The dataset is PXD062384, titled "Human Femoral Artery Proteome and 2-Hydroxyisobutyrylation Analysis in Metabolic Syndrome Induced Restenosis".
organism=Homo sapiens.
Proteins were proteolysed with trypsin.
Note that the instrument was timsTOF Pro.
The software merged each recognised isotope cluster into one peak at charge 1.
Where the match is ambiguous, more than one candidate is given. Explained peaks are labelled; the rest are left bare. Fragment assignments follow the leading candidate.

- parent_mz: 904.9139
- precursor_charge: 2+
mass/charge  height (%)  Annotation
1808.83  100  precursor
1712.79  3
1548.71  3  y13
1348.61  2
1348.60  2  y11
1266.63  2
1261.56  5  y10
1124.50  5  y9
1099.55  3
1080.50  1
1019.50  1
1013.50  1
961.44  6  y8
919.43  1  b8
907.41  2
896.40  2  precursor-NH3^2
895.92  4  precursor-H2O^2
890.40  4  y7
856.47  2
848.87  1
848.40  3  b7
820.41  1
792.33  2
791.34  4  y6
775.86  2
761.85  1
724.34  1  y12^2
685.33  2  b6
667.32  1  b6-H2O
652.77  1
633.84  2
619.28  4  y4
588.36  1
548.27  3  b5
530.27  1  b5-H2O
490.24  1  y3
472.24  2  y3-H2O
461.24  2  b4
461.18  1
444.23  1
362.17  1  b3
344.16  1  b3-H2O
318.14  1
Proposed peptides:
1) PYTVSHYAVGDEWER, probability 0.99
Mods: none
Calculated monoisotopic mass: 1807.8166 Da
Mass error: -1.8 ppm
Share of listed intensity explained: 84%
Bonds covered: 10 of 14
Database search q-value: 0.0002
Protein's organism: Homo sapiens
Cleavage: one end was not made by the enzyme
Residues whose order the peaks leave open: P1-Y2, G10-D11, W13-R15